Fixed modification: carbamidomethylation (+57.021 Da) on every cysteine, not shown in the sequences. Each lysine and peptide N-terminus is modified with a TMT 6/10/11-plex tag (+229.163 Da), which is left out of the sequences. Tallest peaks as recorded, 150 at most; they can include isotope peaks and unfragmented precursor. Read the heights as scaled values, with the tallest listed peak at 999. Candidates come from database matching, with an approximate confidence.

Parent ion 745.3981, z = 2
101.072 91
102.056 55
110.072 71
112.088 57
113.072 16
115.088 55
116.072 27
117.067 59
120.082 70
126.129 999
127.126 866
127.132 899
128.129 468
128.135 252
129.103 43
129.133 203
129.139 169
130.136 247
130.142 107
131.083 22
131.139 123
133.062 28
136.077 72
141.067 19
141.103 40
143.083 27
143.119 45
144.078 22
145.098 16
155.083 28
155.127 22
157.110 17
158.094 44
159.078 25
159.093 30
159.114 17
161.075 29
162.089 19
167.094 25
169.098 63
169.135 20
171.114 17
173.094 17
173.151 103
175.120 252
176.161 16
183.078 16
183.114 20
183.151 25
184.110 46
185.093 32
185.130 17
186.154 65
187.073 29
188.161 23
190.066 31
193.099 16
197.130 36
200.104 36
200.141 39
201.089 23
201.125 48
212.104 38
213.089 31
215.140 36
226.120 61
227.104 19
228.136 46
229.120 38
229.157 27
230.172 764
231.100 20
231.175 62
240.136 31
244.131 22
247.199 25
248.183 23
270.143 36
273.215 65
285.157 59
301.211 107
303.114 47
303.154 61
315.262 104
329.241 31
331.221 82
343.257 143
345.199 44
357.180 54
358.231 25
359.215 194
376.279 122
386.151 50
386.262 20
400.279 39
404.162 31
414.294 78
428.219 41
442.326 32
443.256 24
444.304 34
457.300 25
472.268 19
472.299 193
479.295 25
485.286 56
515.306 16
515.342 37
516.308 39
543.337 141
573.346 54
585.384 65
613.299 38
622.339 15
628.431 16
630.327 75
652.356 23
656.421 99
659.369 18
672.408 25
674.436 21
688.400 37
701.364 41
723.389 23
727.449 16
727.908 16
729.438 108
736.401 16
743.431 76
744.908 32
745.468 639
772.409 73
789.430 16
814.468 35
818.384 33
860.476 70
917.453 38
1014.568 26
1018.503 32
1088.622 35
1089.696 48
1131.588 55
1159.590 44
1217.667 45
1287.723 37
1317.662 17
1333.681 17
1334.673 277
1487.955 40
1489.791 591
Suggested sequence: ELTVGMPQTER (0.99)
Modified residues: only the fixed ones
Calculated mass: 1488.7809 Da
Explained intensity: 58%
Bond coverage: 7 of 10
Source protein: ATP phosphoribosyltransferase regulatory subunit (hisZ, Q0K971)
Precursor neutral mass: 1488.782 Da
Interpreted peaks: {"175.120": "y1", "630.327": "y5", "818.384": "y7", "917.453": "y8", "1018.503": "y9", "1131.588": "y10", "359.215": "b1", "472.299": "b2", "573.346": "b3", "672.408": "b4", "729.438": "b5", "860.476": "b6", "157.110": "y1-H2O", "158.094": "y1-NH3", "613.299": "y5-NH3", "331.221": "a1", "444.304": "a2", "736.401": "p-H2O++", "1489.791": "p", "101.072": "immonium Q", "102.056": "immonium E", "112.088": "immonium R-NH3", "230.172": "whole tag", "126.129": "reporter", "127.126": "reporter", "127.132": "reporter", "128.129": "reporter", "128.135": "reporter", "129.133": "reporter", "129.139": "reporter", "130.136": "reporter", "130.142": "reporter", "131.139": "reporter", "231.175": "whole tag M+1"}

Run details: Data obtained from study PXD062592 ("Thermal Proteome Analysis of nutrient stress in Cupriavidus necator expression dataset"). Origin (species): Cupriavidus necator H16. Recorded for this sample: strain: H16; material: cells. enzyme=trypsin. Run on Q Exactive. Fragment m/z values are singly charged equivalents where a charge could be assigned, and as recorded otherwise.